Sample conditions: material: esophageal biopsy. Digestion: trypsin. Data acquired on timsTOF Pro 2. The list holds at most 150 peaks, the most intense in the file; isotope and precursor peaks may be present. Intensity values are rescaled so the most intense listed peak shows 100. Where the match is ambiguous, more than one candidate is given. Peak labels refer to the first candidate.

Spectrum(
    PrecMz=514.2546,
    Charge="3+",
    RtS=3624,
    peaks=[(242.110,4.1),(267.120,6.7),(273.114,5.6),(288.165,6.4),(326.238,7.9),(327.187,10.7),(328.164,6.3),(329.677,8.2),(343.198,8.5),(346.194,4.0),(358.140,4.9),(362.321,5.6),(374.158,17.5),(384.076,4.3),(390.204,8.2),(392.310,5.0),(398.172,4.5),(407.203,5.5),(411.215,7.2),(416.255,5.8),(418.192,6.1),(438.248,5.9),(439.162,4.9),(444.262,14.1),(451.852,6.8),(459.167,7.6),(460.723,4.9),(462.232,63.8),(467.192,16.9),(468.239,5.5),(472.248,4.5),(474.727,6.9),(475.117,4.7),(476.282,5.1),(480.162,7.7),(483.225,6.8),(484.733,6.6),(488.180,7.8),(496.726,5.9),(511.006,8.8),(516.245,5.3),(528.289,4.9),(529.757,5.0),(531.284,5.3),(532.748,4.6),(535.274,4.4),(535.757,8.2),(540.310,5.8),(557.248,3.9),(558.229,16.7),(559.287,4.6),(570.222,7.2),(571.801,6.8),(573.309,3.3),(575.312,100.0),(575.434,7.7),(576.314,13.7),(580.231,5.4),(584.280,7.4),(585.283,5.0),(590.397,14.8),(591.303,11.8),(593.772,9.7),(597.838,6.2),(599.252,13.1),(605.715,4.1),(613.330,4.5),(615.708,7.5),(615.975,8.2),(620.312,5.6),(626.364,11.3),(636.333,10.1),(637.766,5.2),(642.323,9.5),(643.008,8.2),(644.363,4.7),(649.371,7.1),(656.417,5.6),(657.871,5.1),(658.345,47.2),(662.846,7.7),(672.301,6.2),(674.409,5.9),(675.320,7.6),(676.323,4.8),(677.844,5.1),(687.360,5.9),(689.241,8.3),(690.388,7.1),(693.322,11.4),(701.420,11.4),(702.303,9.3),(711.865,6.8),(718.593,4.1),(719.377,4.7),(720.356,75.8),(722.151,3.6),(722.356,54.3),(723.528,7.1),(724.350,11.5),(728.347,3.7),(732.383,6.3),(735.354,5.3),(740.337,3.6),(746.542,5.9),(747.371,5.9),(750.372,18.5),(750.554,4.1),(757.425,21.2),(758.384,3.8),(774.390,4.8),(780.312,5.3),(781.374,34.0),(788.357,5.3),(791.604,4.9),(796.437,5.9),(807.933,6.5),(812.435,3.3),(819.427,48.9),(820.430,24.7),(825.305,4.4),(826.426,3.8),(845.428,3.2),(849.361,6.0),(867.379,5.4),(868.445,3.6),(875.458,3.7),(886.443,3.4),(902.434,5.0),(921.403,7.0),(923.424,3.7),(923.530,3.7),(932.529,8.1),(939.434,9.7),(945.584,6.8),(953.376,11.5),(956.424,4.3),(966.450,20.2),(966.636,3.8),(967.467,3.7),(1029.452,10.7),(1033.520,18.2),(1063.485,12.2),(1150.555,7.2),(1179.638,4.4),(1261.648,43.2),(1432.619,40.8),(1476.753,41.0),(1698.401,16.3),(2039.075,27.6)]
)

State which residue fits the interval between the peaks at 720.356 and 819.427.
Subtraction gives 99.071, which matches the residue mass of valine (V) (99.068).

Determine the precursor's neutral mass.
1539.742 Da, where the mass equals 3 times (m/z − 1.00728).

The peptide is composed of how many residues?
13 residues in total.

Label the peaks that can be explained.
462.232 is y4, 575.312 is y5, 288.165 is y5++, 722.356 is y6, 411.215 is y7++, 662.846 is y11++, 591.303 is b5, 720.356 is b6, 819.427 is b7, 966.450 is b8, 273.114 is y2-NH3, 757.425 is y7-CH4SO, 711.865 is y12-NH3++, 573.309 is b5-H2O, 474.727 is b8-H2O++, 675.320 is b12-NH3++, 343.198 is int(DKV), 576.314 is y5 M+1, 820.430 is b7 M+1

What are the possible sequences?
TDKVFEVM[Oxidation]LATDR
Confidence: firm, 99%

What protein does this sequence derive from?
Protein-L-isoaspartate(D-aspartate) O-methyltransferase (PCMT1, P22061), residues 25 to 37.

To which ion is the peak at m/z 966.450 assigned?
The m/z 966.450 peak is b8, meaning the first 8 residues (TDKVFEVM), charge 1+.